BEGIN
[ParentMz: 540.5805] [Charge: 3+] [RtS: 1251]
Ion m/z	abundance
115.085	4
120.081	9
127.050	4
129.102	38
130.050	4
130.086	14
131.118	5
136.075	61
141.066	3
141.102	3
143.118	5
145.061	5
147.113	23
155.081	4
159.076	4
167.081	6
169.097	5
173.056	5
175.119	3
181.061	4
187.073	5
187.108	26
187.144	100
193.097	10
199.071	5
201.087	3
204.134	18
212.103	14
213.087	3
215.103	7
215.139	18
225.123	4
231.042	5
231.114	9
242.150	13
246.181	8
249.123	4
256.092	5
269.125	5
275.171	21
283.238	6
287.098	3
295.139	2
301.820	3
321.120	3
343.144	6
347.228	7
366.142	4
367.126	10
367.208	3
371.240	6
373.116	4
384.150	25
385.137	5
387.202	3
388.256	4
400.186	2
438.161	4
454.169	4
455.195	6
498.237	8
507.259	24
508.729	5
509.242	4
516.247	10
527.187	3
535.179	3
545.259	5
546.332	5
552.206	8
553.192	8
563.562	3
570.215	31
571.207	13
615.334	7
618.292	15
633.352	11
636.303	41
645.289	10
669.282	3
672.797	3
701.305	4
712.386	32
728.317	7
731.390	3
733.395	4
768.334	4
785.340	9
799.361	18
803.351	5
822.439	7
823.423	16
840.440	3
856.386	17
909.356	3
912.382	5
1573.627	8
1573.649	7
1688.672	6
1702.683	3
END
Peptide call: EFKEETGYEC(cam)TVK
Confidence in the match: almost certain, 99%
Mass error: +0.7 ppm; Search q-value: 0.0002; Protein: Nudix hydrolase domain-containing protein (SMACR_08825, A0A8S8ZEF6); Residues: 177-189; Organism: Sordaria macrospora; Order not shown by the fragments: E1-T6
Peak annotations:
mz,ion
136.075,imm(Y)
636.303,y5
129.102,y1-H2O
507.259,y4
147.113,y1
799.361,y6
856.386,y7
618.292,y5-H2O
130.086,y1-NH3
645.289,b5-H2O
516.247,b4-H2O
120.081,imm(F)
246.181,y2
347.228,y3
803.351,b7-H2O
249.123,a2
387.202,b3-H2O
400.186,y6 2+

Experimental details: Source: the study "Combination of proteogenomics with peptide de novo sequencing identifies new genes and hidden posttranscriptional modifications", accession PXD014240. Species sampled: Sordaria macrospora. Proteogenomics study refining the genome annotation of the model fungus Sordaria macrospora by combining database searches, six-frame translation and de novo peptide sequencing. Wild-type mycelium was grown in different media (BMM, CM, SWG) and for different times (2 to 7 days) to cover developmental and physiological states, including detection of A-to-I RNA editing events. The sample: strain: R19027 (wild type); genotype: wild type; genome: PRJNA391581; material: mycelium; time: 7 days; medium: BMM liquid medium; method: trypsin digestion, pH 8. Proteolysis was carried out with trypsin.